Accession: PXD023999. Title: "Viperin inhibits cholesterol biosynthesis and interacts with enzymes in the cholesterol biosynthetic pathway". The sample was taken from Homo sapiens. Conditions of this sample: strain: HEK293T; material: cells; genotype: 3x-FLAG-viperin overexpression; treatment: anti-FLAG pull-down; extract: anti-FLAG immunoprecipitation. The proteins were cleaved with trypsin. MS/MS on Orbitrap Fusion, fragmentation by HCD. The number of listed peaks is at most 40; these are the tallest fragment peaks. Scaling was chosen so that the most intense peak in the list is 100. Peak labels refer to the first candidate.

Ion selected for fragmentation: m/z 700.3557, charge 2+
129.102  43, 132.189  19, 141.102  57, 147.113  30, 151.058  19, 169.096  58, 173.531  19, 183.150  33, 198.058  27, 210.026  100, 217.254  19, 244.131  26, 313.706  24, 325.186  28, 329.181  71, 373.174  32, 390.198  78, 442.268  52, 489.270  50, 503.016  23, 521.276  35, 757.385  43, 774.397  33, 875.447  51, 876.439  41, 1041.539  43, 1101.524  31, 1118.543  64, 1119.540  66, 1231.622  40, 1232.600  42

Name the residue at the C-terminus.
Lysine, written K.

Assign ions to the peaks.
y1	147.113
y3	390.198
y4	489.270
y7	774.397
y8	875.447
y10	1118.543
y11	1231.622
b2	169.096
y1-18	129.102
y3-17	373.174
y7-17	757.385
y10-17	1101.524
a2	141.102
PLN internal	325.186
y10 iso1	1119.540

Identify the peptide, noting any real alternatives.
{"APLNETGEVVNEK": 0.99}

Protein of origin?
Serine/threonine-protein kinase ATR (ATR, Q13535), residues 2575 to 2587.

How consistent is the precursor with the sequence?
The error is -1.6 ppm, given a calculated m/z of 700.3568.

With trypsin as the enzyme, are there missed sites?
No missed cleavages.

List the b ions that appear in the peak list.
b2.